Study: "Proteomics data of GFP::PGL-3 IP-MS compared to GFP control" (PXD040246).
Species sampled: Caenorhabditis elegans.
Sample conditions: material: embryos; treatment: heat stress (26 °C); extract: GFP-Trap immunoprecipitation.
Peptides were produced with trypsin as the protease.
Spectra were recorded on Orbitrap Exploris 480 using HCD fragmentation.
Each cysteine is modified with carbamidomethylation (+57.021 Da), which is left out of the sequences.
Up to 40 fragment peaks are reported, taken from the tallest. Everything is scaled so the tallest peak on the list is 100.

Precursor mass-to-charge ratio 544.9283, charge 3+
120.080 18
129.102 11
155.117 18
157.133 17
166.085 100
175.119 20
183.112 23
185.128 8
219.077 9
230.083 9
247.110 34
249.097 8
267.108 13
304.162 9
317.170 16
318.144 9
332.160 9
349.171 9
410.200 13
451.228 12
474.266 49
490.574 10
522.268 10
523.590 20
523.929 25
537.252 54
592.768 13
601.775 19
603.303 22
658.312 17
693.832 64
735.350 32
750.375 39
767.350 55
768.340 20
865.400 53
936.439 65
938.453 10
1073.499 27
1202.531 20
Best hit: VM(ox)AIEHADFEGIER, probability 0.99
Mods: oxidation on M2
Chemical formula: C70H109N19O24S
Monoisotopic mass: 1631.7614 Da
Matched intensity: 78%
Cleavages seen: 12 of 13
Taxon: Caenorhabditis elegans
Measured neutral mass: 1631.763 Da
Order not shown by the fragments: G11-I12
Labelled peaks: y1 175.12; y2 304.16; y4 474.27; y5 603.30; y6 750.38; y7 865.40; y8 936.44; y9 1073.50; y9(2+) 537.25; y10 1202.53; y10(2+) 601.78; y11(2+) 658.31; y12(2+) 693.83; y13(2+) 767.35; b2 247.11; b3 318.14; b6(2+) 349.17; y10-H2O(2+) 592.77; y13-CH4SO(2+) 735.35; b2-CH4SO 183.11; prec-CH4SO(3+) 523.59; int AI-CO 157.13; int AI 185.13; int M(ox)A 219.08; int EH-H2O 249.10; int EH 267.11; int M(ox)AI 332.16; int AIEH 451.23; imm F 120.08; prec-CH4SO(3+) iso1 523.93